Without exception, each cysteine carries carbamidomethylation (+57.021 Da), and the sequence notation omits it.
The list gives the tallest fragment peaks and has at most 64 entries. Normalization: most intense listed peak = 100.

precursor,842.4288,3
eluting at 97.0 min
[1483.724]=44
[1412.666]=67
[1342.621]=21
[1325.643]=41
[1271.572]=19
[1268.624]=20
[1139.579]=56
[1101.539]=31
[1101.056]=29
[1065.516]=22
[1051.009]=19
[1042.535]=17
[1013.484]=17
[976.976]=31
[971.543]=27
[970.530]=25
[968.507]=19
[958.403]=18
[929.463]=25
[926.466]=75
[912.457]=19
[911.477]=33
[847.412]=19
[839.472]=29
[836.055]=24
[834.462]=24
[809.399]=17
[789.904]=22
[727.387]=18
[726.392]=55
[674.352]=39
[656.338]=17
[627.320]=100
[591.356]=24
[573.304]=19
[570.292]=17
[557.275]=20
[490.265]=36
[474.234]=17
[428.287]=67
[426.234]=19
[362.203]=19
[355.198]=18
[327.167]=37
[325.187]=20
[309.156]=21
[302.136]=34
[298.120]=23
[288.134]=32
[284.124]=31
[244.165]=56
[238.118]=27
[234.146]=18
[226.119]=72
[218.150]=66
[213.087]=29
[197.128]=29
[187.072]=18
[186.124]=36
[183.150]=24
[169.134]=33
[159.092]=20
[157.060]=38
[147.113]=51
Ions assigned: 147.113 (y1+); 234.146 (y2+); 362.203 (y3+); 490.265 (y4+); 627.320 (y5+); 726.392 (y6+); 839.472 (y7+); 968.507 (y8+); 1139.579 (y10+); 570.292 (y10++); 1268.624 (y11+); 1325.643 (y12+); 1412.666 (y13+); 1483.724 (y14+); 926.466 (y18++); 976.976 (y19++); 1101.056 (y21++); 809.399 (y23+++); 197.128 (b2+); 325.187 (b3+); 426.234 (b4+); 573.304 (b5+); 674.352 (b6+); 929.463 (b9+); 1065.516 (y9-NH3+); 789.904 (y15-H2O++); 656.338 (b6-H2O+); 911.477 (b9-H2O+); 912.457 (b9-NH3+); 169.134 (a2+); 187.072 (int GE); 226.119 (int PQ); 309.156 (int PQT-H2O); 327.167 (int PQT); 474.234 (int PQTF)
Top candidate: VPQTFTPASLASGEGNEIVHQQSK, very high, 99%
Error: +3.5 ppm; Explained intensity: 59%; Protein: Protein transport protein sec16 (Sec16a, A0A8I5ZTA3); Residues: 264-287; Protein's organism: Rattus norvegicus; Neutral mass: 2524.265 Da; Residues whose order the peaks leave open: P7-S9, G15-N16

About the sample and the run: The biological source of the sample is Rattus norvegicus. Recorded for this sample: strain: Sprague-Dawley; material: liver; treatment: disulfiram; dose: 100 mg/kg body weight; medium: standard diet; time: 12 weeks. The protease here was trypsin. Instrument and fragmentation method: Q Exactive, HCD.